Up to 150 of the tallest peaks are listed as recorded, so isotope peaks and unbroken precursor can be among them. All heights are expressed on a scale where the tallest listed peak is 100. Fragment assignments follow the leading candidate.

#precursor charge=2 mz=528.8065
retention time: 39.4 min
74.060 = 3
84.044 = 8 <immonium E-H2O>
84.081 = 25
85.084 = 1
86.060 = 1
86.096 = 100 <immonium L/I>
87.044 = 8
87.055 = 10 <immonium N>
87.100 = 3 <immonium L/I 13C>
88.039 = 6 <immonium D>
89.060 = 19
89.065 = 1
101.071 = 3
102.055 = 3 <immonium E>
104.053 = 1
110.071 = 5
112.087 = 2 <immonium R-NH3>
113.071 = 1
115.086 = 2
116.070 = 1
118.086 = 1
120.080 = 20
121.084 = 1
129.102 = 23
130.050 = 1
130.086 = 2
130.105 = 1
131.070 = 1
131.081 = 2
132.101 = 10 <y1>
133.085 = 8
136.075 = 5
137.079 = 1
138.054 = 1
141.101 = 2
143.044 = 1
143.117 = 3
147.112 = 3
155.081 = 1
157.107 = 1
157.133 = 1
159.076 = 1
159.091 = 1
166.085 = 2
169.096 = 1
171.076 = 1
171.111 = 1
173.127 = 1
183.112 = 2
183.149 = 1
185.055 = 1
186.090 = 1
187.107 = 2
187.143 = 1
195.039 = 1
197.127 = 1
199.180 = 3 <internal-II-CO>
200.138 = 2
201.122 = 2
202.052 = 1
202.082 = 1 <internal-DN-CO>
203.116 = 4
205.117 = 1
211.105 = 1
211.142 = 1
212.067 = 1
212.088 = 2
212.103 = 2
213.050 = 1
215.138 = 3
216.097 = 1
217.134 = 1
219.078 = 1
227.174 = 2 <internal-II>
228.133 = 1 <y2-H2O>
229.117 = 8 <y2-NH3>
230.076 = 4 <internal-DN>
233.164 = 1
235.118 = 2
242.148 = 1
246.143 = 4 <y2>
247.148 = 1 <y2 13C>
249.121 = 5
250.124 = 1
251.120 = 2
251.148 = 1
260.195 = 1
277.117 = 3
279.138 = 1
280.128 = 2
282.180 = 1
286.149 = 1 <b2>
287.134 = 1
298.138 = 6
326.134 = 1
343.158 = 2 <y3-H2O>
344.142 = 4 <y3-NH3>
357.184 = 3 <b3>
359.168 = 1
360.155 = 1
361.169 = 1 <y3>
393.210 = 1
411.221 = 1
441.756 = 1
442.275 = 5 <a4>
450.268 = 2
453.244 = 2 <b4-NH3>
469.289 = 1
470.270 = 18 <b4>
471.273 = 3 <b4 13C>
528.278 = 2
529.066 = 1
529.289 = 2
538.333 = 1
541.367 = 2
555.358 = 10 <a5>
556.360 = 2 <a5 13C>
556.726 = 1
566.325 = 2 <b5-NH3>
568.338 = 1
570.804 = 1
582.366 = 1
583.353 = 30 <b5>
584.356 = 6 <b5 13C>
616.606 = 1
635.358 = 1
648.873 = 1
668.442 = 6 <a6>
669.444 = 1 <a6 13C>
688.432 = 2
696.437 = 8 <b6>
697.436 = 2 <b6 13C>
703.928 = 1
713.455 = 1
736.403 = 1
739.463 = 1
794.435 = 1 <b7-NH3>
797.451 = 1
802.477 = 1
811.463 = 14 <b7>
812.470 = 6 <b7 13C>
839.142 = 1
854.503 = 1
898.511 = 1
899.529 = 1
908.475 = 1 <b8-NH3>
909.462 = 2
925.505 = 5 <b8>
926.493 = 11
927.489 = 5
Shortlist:
1) REAIILDNL: near certain
Monoisotopic mass: 1055.5975 Da
Precursor error: +0.9 ppm
Matched intensity: 52%
Backbone bonds with an ion: 7 of 8
Protein: Nesprin-2 (SYNE2, Q8WXH0)
Protein positions: 3480-3488
Protein's organism: Homo sapiens
Measured neutral mass: 1055.598 Da
Order taken from the database: R1-E2

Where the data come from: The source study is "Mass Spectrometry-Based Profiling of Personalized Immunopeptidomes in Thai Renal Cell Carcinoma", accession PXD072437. The sample analysed here came from Homo sapiens. Immunopeptidomes of renal cell carcinoma tumours from 13 patients were profiled to find tumour-specific HLA class I ligands and neoantigens. Patient exome sequencing gave personalised protein databases. Peptides were identified by database search and de novo sequencing, and each tumour's peptides were fractionated and run as a fraction series. The sample: material: kidney tumour tissue; clinical group: renal cell carcinoma; extract: HLA class I immunopeptides (W6/32 immunoprecipitation); fraction: 6. Note that the peptides were measured with no protease digestion. Acquisition was done on Q Exactive HF.